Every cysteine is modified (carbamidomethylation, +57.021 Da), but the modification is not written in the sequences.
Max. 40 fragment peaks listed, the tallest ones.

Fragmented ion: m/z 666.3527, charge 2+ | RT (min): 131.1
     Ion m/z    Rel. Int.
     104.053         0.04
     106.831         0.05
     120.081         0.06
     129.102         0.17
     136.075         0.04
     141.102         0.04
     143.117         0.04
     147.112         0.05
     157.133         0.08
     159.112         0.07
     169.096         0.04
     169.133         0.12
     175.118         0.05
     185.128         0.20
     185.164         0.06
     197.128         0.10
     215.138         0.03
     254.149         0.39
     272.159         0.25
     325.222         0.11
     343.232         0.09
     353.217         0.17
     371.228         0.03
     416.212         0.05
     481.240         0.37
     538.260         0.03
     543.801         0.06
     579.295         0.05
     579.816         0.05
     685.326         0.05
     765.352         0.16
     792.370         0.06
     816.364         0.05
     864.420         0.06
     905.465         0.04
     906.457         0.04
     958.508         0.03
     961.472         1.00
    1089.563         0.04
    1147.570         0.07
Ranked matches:
- IASVPVGEAM(+31.99)LGR - 0.85
Modified residues: dioxidation on M10
Molecular formula: C56H98N16O19S
Monoisotopic mass: 1330.6915 Da
Matched intensity: 72%
Cleavages seen: 7 of 12
Assignments:
| m/z | ion |
|---|---|
| 175.12 | y1 |
| 579.30 | y5 |
| 765.35 | y7 |
| 864.42 | y8 |
| 961.47 | y9 |
| 481.24 | y9++ |
| 1147.57 | y11 |
| 185.13 | b2 |
| 272.16 | b3 |
| 371.23 | b4 |
| 254.15 | b3-H2O |
| 353.22 | b4-H2O |
| 157.13 | a2 |
| 343.23 | a4 |
| 169.13 | int(VP-CO) |
| 197.13 | int(VP) |
| 104.05 | Imm-M |

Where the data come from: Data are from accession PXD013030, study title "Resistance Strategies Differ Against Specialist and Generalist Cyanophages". The sample: organism: Synechococcus; treatment: cyanophage infection. Proteolytic enzyme: trypsin. Fragmentation was carried out by HCD, with Q Exactive as the instrument.